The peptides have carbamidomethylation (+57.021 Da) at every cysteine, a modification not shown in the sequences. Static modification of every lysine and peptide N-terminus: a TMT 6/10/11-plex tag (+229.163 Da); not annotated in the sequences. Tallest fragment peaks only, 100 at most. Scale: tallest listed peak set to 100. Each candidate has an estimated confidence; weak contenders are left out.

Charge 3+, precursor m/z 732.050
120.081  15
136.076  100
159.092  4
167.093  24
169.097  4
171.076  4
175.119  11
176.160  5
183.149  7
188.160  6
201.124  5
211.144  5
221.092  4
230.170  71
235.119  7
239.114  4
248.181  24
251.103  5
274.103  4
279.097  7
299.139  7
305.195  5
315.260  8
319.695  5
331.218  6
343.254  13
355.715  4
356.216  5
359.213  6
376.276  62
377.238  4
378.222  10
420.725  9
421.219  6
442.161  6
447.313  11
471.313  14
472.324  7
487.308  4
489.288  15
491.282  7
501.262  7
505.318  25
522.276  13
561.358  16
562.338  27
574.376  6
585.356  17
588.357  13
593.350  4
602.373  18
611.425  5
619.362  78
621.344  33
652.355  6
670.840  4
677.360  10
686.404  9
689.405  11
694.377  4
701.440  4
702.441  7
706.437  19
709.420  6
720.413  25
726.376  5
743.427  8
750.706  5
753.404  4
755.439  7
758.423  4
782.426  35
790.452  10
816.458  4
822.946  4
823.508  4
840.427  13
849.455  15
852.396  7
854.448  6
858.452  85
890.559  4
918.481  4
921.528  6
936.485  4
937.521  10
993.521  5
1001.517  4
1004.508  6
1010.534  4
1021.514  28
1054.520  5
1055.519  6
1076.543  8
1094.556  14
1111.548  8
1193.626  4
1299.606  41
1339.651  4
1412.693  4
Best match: EYVVESTGVFTTM[+15.9949]EK
Match confidence: 99%
Lower-ranked matches: none found
Modifications: oxidation on M13 | Matched intensity: 38% | Bonds covered: 13 of 14 | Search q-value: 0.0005 | Protein match: Glyceraldehyde-3-phosphate dehydrogenase (GAPDH, P04406) | Position in protein: 93-107 | Taxon: Homo sapiens | Neutral mass: 2193.128 Da | Termini: one end was not made by the enzyme
Peaks accounted for:
immonium Y 136.076
intact tag 230.170
y_1 376.276
b_3 621.344
y_2 505.318
b_4 720.413
immonium F 120.081
b_5 849.455
b_8 1094.556
b_2 522.276
y_3-CH4SO 588.357
y_4-CH4SO 689.405
y_6-CH4SO 937.521
y_5-CH4SO 790.452
b_8-H2O 1076.543
y_6++ 501.262
b_1 359.213
y_3 652.355
a_1 331.218
y_5 854.448
prec-NH3+++ 726.376
y_4 753.404
b_9 1193.626
y_6 1001.517
a_3 593.350
b_6 936.485
y_2-H2O 487.308

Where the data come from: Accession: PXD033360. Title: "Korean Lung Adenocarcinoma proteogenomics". organism=Homo sapiens. Recorded for this sample: material: lung tissue; clinical group: never-smoker lung adenocarcinoma without EGFR or ALK alteration; extract: tryptic peptides, high-pH reversed-phase fraction, global proteome; fraction: 10. Proteolysis: trypsin. Data were collected with HCD fragmentation on Q Exactive.